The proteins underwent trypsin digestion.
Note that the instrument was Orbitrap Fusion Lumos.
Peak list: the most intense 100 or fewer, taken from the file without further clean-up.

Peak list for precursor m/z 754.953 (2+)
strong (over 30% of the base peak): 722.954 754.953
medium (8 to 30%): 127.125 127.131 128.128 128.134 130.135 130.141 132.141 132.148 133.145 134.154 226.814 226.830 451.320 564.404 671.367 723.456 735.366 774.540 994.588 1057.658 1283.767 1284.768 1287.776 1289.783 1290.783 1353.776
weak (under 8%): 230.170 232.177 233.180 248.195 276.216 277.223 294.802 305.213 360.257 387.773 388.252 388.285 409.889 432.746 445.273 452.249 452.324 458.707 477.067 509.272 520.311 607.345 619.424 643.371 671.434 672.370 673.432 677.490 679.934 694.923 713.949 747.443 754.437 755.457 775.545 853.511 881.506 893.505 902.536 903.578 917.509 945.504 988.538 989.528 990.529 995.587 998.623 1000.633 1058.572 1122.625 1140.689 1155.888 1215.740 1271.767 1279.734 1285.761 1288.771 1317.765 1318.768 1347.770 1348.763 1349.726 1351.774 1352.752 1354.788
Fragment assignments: y_1 at 451.320 | y_2 at 564.404 | y_3 at 677.490 | y_4 at 774.540 | y_4^2+ at 387.773 | y_5 at 903.578 | y_6 at 1000.633 | y_7 at 1057.658 | b_1 at 452.249 | b_2 at 509.272 | b_4 at 735.366 | b_6 at 945.504 | b_2-CH4SO at 445.273 | b_4-CH4SO at 671.367 | b_6-CH4SO at 881.506 | b_7-CH4SO at 994.588 | a_6 at 917.509 | p-CH4SO^2+ at 722.954 | p^2+ at 754.953 | intact tag at 305.213 | reporter at 127.125 | reporter at 127.131 | reporter at 128.128 | reporter at 128.134 | reporter at 130.135 | reporter at 130.141 | reporter at 132.141 | reporter at 132.148 | reporter at 133.145 | reporter at 134.154 | y_1 isotope at 452.324 | b_4-CH4SO isotope at 672.370 | p-CH4SO^2+ isotope at 723.456 | p^2+ isotope at 755.457 | y_4 isotope at 775.545 | b_7-CH4SO isotope at 995.587
Sequences that fit:
* (tmtpro)-M(ox)GPEPIIK(tmtpro), 0.99
Modified residues: a TMTpro tag on the N-terminus, oxidation on M1 and a TMTpro tag on K8
Theoretical neutral mass: 1507.8929 Da
Explained intensity: 69%
Bonds covered: 7 of 7
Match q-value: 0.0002
Precursor neutral mass: 1507.891 Da
Residues whose order the peaks leave open: none